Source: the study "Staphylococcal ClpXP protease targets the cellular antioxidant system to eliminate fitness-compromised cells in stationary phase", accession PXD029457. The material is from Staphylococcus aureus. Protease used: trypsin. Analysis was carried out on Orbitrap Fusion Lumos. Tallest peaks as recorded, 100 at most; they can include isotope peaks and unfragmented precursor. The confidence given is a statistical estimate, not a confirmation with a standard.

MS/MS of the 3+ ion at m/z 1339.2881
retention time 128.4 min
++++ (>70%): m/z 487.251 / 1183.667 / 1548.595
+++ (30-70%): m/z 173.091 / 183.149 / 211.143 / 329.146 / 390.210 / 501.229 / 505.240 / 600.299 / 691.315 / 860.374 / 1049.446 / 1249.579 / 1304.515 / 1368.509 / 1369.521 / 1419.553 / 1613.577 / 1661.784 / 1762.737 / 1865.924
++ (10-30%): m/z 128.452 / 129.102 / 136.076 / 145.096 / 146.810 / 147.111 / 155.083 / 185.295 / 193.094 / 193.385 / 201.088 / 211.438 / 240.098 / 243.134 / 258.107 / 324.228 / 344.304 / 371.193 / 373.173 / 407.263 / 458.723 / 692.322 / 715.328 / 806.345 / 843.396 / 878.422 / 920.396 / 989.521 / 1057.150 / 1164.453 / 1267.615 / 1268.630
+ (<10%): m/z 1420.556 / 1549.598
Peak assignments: y1 +K 147.111, y3 +GW 390.210, y4 +D 505.240, y5 +W 691.315, y6 +D 806.345, y7 +N 920.396, y8 +E 1049.446, y9 +D 1164.453, y11 +GM(ox) 1368.509, b2 +TA 173.091, b4 +AE 373.173, b5 +Q 501.229, b6 +V 600.299, b7 +D 715.328, y1-H2O 129.102, y11-CH4SO 1304.515, b2-H2O 155.083, b8-H2O 860.374, a2 145.096, int. PII 324.228, int. AEQ 329.146, int. LEQ 371.193, immonium Y 136.076, y5 13C 692.322, y11 13C 1369.521
What it could be: {"TAAEQVDYLEQLVDKYPIITIEDGM(ox)DENDWDGWK": 0.90}
Modifications: oxidation on M25
Calculated monoisotopic mass: 4014.8357 Da
Precursor mass error: +1.7 ppm
Share of listed intensity explained: 45%
Observed mass: 4014.842 Da